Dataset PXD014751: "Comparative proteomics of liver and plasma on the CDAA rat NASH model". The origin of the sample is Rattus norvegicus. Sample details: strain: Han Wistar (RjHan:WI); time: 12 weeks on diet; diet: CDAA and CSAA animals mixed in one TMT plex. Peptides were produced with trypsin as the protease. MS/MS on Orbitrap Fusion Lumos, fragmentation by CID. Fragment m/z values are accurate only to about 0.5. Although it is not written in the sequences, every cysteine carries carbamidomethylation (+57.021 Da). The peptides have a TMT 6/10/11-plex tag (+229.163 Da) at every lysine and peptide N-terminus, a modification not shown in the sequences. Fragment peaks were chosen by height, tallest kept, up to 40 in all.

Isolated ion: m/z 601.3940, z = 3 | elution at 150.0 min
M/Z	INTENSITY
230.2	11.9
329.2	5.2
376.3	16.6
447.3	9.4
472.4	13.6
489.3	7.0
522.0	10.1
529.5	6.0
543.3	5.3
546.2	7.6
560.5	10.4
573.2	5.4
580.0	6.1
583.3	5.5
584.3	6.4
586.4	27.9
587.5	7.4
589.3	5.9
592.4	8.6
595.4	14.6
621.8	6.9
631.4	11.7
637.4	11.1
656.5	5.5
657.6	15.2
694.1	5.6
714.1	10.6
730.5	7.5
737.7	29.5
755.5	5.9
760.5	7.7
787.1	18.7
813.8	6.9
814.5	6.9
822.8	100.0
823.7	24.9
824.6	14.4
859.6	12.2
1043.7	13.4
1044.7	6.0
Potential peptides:
- VSLGKVEAALK | 0.99
Bonds covered: 9 of 10; Termini: one end was not made by the enzyme
Fragment assignments:
| m/z | ion |
|---|---|
| 329.2 | b1 |
| 376.3 | y1 |
| 472.4 | b5^2 or y2-NH3 |
| 489.3 | y2 |
| 522.0 | b6^2 |
| 529.5 | b3 |
| 543.3 | y3-NH3 |
| 560.5 | y3 |
| 586.4 | b4 or b7^2 |
| 595.4 | p-H2O^3 |
| 621.8 | b8^2 |
| 631.4 | y4 |
| 637.4 | y8^2 |
| 657.6 | b9^2 |
| 694.1 | y9^2 |
| 714.1 | b10^2 |
| 737.7 | y10^2 |
| 760.5 | y5 |
| 859.6 | y6 |